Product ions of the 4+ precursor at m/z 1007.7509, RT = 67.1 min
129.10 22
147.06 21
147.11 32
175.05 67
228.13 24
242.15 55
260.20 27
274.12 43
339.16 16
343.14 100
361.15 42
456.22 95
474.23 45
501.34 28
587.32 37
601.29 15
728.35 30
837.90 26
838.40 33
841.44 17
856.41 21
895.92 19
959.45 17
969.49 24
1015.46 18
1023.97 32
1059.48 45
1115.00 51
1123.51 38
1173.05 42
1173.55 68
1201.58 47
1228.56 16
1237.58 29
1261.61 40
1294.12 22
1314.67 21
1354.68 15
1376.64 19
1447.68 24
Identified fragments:
* 147.11 = y1
* 260.20 = y2
* 501.34 = y4
* 1261.61 = y10
* 1376.64 = y11
* 1447.68 = y12
* 837.90 = y14^2+
* 959.45 = y16^2+
* 1023.97 = y17^2+
* 1059.48 = y18^2+
* 1123.51 = y19^2+
* 1173.05 = y20^2+
* 175.05 = b1
* 274.12 = b2
* 361.15 = b3
* 474.23 = b4
* 587.32 = b5
* 1201.58 = b10
* 601.29 = b10^2+
* 1314.67 = b11
* 129.10 = y1-H2O
* 1173.55 = y9-NH3
* 1015.46 = y17-NH3^2+
* 1115.00 = y19-NH3^2+
* 1228.56 = y21-NH3^2+
* 343.14 = b3-H2O
* 456.22 = b4-H2O
* 147.06 = a1
* 228.13 = internal-QV
* 242.15 = internal-LQ
* 838.40 = y14^2+ 13C
Top hit: [Carbamyl]-MVSLLQEKNDLQLQVQAEQDNLADAEERC[Carbamidomethyl]DQLIK
Match probability: 0.99
Error: +2.9 ppm; Explained intensity: 86%; Stretches of unproven order: Q6-D10, Q12-Q14, Q19-D20, N21-L22, A25-D30, Q31-L32

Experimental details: Taxon: Homo sapiens. Conditions of this sample: clinical group: histologically normal; time: fetal; material: heart; extract: basic reversed-phase peptide fractionation; method: basic reversed-phase fractionation, LTQ Orbitrap Elite; fraction: 04. Enzyme: trypsin. Which fragmentation method? HCD.